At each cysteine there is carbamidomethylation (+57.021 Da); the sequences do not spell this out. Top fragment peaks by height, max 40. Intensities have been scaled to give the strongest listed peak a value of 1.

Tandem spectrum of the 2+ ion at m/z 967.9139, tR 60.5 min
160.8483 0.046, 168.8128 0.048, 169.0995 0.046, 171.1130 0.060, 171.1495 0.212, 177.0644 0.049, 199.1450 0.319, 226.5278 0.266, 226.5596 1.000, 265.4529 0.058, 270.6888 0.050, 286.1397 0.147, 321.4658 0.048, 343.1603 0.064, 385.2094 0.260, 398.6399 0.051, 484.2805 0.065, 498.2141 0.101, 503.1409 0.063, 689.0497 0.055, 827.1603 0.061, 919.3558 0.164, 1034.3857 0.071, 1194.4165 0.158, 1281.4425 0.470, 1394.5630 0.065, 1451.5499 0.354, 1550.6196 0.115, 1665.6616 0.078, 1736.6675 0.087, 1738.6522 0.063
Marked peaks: y3+ +YCR 498.2141, y6+ +NCF 919.3558, y7+ +D 1034.3857, y8+ +C 1194.4165, y9+ +S 1281.4425, y11+ +GI 1451.5499, y12+ +V 1550.6196, y13+ +D 1665.6616, y14+ +A 1736.6675, b2+ +VV 199.1450, b4+ +AD 385.2094, b5+ +V 484.2805, a2+ 171.1495, internal VA 171.1130, internal VAD 286.1397, internal ADVG 343.1603
Match: VVADVGISCDNCFYCR (99%)
Formula: C80H123N23O27S3; Calculated mass: 1933.8121 Da; Bonds covered: 9 of 15; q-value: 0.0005; Observed mass: 1933.813 Da; Residues whose order the peaks leave open: G6-I7, N11-F13, Y14-R16

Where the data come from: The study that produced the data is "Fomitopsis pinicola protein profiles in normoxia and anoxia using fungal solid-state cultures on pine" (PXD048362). The biological source of the sample is Fomitopsis pinicola. Proteins were subjected to digestion with trypsin. Data acquired on Orbitrap Exploris 480.